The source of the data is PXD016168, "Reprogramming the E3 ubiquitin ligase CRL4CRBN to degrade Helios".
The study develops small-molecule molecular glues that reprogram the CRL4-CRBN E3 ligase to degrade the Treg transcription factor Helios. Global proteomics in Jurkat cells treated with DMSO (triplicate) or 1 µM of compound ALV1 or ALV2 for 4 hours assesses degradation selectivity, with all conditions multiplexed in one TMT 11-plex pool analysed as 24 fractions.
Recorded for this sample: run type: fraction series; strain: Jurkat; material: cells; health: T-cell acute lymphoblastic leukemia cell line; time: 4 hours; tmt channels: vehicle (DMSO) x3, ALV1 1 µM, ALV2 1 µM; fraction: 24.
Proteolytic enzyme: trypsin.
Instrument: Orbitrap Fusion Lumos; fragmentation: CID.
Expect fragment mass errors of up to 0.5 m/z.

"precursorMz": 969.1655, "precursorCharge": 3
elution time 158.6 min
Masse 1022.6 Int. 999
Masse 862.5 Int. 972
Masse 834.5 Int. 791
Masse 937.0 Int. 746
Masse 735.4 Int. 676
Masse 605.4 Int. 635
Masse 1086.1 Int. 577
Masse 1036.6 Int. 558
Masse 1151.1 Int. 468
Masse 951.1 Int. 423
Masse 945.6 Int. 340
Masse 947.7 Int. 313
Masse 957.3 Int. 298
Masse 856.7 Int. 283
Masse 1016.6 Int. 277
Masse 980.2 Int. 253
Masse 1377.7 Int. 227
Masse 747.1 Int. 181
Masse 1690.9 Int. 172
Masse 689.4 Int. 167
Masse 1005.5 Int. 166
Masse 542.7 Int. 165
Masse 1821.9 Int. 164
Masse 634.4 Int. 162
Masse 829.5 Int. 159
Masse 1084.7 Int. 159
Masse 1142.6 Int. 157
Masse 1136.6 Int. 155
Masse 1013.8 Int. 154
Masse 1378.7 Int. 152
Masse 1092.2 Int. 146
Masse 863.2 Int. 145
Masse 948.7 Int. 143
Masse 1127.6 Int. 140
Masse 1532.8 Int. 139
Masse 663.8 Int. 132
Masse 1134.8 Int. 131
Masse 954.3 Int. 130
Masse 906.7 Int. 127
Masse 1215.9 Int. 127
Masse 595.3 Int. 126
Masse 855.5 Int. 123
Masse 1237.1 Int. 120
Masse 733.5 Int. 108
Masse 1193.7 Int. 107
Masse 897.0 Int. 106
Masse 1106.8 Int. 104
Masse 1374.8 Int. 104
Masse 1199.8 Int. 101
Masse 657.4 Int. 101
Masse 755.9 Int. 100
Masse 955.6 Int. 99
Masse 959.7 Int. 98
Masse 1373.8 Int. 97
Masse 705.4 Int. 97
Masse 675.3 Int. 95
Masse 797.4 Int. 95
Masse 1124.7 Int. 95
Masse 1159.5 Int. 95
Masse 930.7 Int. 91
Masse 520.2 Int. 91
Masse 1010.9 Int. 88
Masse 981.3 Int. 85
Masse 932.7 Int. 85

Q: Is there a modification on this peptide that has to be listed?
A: Yes. Modification(s): a TMT 6/10/11-plex tag on the N-terminus and a TMT 6/10/11-plex tag on K23.

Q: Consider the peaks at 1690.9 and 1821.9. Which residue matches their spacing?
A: Gap of 131.0 observed, consistent with residue mass 131.0 for methionine (M).

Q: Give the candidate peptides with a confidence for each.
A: (+229.16)-LFDGAEPGPPYTTDMHLVTNSGK(+229.16), probability 99%

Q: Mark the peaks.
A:
1022.6,y17++
862.5,b6
834.5,y6
735.4,y5
605.4,b3
1086.1,b18++
1036.6,b17++
1151.1,y20++
945.6,y15++
947.7,y7
1016.6,b8
980.2,b16++
1690.9,b14
1821.9,b15
634.4,y4
1084.7,y8
1136.6,b19++
948.7,y7 M+1
1127.6,b19-H2O++
1532.8,y12
1237.1,b21++
733.5,b5
1193.7,b20++
897.0,y14++
1374.8,b11 M+1
959.7,b7
1373.8,b11
705.4,a5
520.2,y3

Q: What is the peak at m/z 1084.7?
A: The annotation at m/z 1084.7 is y8, which stands for the last 8 residues (HLVTNSGK), charge 1+.

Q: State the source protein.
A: SWI/SNF-related matrix-associated actin-dependent regulator of chromatin subfamily A member 5 (SMARCA5, O60264), residues 462 to 484.